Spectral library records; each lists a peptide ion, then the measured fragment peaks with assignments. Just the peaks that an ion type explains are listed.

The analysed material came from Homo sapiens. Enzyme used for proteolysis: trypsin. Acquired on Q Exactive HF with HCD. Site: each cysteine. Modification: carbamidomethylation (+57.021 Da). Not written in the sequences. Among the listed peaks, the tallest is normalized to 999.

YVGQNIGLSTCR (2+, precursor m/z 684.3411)
(101.0712, 90) = Imm-Q / (136.0758, 786) = Imm-Y / (143.1175, 55) = internal IG-CO / (171.1127, 86) = internal IG / (175.1191, 232) = y1
(186.0875, 127) = internal GQ / (200.1392, 185) = internal NI-CO / (228.1342, 85) = internal NI / (235.1440, 940) = a2 / (263.1386, 262) = b2
(300.1288, 120) = internal GQN / (436.1948, 83) = y3 / (523.2282, 293) = y4 / (545.2375, 61) = b5-NH3 / (562.2686, 58) = b5
(636.3152, 144) = y5 / (658.3139, 50) = b6-NH3 / (675.3381, 118) = b6 / (693.3348, 999) = y6 / (806.4214, 257) = y7
(920.4612, 424) = y8 / (1048.5133, 79) = y9 / (1088.5160, 92) = y10-NH3 / (1105.5422, 842) = y10
Estimated confidence: 99%